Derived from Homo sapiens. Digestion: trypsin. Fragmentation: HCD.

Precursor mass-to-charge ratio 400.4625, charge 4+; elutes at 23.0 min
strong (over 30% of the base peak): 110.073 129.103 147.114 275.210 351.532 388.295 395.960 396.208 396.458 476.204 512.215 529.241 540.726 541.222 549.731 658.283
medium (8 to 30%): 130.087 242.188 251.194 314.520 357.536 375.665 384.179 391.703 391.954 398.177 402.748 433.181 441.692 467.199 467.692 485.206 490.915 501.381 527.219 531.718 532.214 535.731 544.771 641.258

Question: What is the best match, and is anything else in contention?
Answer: {"QREDEHSSELLKK": "99%"}

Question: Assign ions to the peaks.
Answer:
- 110.073: Imm-H
- 129.103: y1-H2O
- 130.087: y1-NH3
- 147.114: y1
- 242.188: int. LK
- 251.194: y4(2+)
- 275.210: y2
- 314.520: y8(3+)
- 357.536: y9(3+)
- 388.295: y3
- 395.960: precursor-H2O(4+)
- 396.208: precursor-NH3(4+)
- 396.458: precursor-NH3(4+) isotope
- 398.177: b6(2+)
- 402.748: y7(2+)
- 433.181: b7-NH3(2+)
- 441.692: b7(2+)
- 476.204: b8-H2O(2+)
- 485.206: b8(2+)
- 501.381: y4
- 512.215: b4-NH3
- 529.241: b4
- 540.726: b9-H2O(2+)
- 541.222: b9-NH3(2+)
- 549.731: b9(2+)
- 641.258: b5-NH3
- 658.283: b5

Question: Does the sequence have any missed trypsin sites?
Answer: Missed cleavage count: 2; located after R2 and K12.